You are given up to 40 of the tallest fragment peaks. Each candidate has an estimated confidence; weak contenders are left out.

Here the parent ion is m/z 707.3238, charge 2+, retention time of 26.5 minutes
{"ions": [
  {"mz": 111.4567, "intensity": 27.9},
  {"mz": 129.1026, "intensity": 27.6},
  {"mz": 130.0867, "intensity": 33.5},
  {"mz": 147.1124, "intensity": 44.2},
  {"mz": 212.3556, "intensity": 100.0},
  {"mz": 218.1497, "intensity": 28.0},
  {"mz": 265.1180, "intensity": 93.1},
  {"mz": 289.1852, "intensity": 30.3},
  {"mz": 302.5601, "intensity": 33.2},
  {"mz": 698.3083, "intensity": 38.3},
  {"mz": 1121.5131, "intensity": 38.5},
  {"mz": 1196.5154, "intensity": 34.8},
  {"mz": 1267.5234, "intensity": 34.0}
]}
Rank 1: EYGSGSSRDWAAK
Confidence: probable
Precursor mass error: +0.7 ppm
Cleavages seen: 4 of 12
Order not shown by the fragments: E1-Y2, G3-W10
Assignments: y1 147.1124, y2 218.1497, y3 289.1852, y11 1121.5131, b11 1196.5154, b12 1267.5234, y1-H2O 129.1026, y1-NH3 130.0867, a2 265.1180, parent-H2O++ 698.3083

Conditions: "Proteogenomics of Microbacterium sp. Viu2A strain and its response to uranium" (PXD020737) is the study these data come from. Sample from Microbacterium sp. Recorded for this sample: strain: Viu2A. The proteins had been digested by trypsin. Note that the instrument was Q Exactive HF.